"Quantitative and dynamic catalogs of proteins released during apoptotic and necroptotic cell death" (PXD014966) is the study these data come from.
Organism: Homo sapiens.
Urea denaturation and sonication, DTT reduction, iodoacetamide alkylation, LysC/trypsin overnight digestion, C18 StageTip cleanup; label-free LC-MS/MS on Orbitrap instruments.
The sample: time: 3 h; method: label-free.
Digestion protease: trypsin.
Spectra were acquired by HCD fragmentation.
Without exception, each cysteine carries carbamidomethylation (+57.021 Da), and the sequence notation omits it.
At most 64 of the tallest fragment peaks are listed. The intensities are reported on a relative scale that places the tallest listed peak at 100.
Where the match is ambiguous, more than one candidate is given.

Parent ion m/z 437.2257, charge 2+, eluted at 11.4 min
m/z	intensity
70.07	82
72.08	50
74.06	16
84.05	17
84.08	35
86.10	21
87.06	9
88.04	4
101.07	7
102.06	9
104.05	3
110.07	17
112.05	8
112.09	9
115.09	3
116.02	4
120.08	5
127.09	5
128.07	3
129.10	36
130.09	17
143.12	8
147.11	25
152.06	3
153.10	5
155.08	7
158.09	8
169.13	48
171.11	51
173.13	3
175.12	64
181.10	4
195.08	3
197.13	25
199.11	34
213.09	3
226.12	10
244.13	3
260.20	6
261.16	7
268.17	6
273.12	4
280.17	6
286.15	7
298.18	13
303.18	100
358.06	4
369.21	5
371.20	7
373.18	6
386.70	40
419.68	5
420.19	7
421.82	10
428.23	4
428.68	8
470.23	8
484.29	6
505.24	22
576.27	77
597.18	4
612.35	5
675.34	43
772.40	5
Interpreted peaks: 70.07 imm(P) | 72.08 imm(V) | 74.06 a1 | 84.05 imm(Q-NH3) | 88.04 imm(D) | 101.07 imm(Q) | 112.09 imm(R-NH3) | 158.09 y1-NH3 | 169.13 int PV-CO | 171.11 a2 | 175.12 y1 | 181.10 b2-H2O | 197.13 int PV | 199.11 b2 | 268.17 int PVA | 280.17 b3-H2O | 286.15 y2-NH3 | 298.18 b3 | 303.18 y2 | 369.21 b4 | 386.70 y7^2+ | 470.23 int PVASD | 505.24 y4 | 576.27 y5 | 675.34 y6 | 772.40 y7
Interpretation: TPVASDQR
Confidence: 99%
Modified residues: none
Molecular formula: C35H60N12O14
Calculated mass: 872.4352 Da
Mass error: +1.9 ppm
Matched intensity: 69%
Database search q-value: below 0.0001
Source protein: Proliferation marker protein Ki-67 (MKI67, P46013)
Residues: 588-595
Taxon: Homo sapiens
Precursor neutral mass: 872.437 Da
Order not fixed by the main ion series: S5-D6